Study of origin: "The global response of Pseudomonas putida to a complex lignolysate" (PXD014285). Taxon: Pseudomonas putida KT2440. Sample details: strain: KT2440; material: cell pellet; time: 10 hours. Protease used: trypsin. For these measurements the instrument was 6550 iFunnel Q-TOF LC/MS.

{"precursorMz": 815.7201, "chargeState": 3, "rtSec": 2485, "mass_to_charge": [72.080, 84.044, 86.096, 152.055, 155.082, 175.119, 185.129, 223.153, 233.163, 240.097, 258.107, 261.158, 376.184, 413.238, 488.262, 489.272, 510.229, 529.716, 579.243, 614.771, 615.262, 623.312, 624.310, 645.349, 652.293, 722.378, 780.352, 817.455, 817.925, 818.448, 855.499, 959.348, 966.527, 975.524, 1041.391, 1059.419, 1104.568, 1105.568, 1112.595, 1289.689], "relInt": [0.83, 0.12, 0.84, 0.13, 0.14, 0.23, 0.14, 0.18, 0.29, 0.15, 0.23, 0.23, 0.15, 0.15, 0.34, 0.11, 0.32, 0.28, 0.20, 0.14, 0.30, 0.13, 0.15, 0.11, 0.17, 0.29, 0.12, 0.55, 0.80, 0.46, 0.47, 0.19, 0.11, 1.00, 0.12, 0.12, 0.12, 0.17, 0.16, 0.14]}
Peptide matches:
  EQWDDGNNVVAIEPGVVIGYDR (prob. 45%)
  EQWDDGNNVVALEPGVVIGYDR (prob. 45%)
Interpreted peaks (top candidate):
y1 175.119
y4 510.229
y5 623.312
y6 722.378
y9 975.524
y9²⁺ 488.262
y10 1104.568
b2 258.107
b8 959.348
b2-H2O 240.097
b9-NH3 1041.391
int(PG) 155.082
int(AI) 185.129
int(VAIE) 413.238
imm. V 72.080
imm. E-H2O 84.044
imm. L/I 86.096